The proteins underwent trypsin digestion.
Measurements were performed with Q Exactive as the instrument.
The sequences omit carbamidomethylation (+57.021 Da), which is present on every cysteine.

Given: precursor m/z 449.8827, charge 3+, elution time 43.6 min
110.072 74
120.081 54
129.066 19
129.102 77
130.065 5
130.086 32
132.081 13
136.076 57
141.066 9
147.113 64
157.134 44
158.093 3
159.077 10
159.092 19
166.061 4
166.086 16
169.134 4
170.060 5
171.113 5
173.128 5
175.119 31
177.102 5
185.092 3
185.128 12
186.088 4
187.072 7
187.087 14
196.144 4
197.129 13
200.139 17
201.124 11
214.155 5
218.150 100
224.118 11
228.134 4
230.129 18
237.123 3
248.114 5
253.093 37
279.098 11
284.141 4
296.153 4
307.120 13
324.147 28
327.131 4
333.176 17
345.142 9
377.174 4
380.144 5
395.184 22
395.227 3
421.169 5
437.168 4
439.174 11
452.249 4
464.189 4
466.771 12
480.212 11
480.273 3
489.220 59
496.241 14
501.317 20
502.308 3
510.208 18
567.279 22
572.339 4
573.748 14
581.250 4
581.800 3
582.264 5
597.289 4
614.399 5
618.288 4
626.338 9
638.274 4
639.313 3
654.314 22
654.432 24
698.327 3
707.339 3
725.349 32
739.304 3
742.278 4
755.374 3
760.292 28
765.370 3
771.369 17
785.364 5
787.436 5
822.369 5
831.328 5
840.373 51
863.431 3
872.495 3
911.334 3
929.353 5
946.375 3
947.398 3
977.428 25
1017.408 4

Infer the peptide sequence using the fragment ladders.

The neutral mass is 1346.626 Da for the 3+ precursor at m/z 449.8827.

y series read C-terminus first; origin at water plus a proton (19.018):
y1 147.113: +128.095 = K
y2 218.150: +71.037 = A
y3 333.176: +115.026 = D
y4 496.241: +163.065 = Y
y5 597.289: +101.048 = T
y6 654.314: +57.025 = G
y7 725.349: +71.035 = A
y8 840.373: +115.024 = D
y9 977.428: +137.055 = H
From the end of the y ladder to the whole peptide (MH+): 370.21 = unidentified residues

These singly charged ions give only part of the sequence: [370.21 Da]HDAGTYDAK.

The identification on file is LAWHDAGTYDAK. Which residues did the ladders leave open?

370.21 = LAW (calculated 370.200)
The peptide's calculated mass is 1346.626 Da.

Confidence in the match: almost certain
Peak labels: {"110.072": "H immonium", "129.066": "internal-AG", "129.102": "y(1)-H2O", "130.086": "y(1)-NH3", "136.076": "Y immonium", "141.066": "internal-GT-H2O", "147.113": "y(1)", "157.134": "a(2)", "159.077": "internal-GT", "159.092": "W immonium", "185.128": "b(2)", "187.072": "internal-DA", "200.139": "y(2)-H2O", "201.124": "y(2)-NH3", "218.150": "y(2)", "253.093": "internal-HD", "279.098": "internal-YD", "296.153": "internal-WH-CO", "324.147": "internal-WH", "333.176": "y(3)", "345.142": "internal-DAGT", "380.144": "internal-TYD", "395.184": "internal-AWH", "437.168": "internal-GTYD", "439.174": "internal-WHD", "480.212": "y(9)-H2O^2", "489.220": "y(9)^2", "496.241": "y(4)", "510.208": "internal-AWHD", "573.748": "y(10)-NH3^2", "582.264": "y(10)^2", "597.289": "y(5)", "654.314": "y(6)", "707.339": "y(7)-H2O", "725.349": "y(7)", "822.369": "y(8)-H2O", "840.373": "y(8)", "977.428": "y(9)"}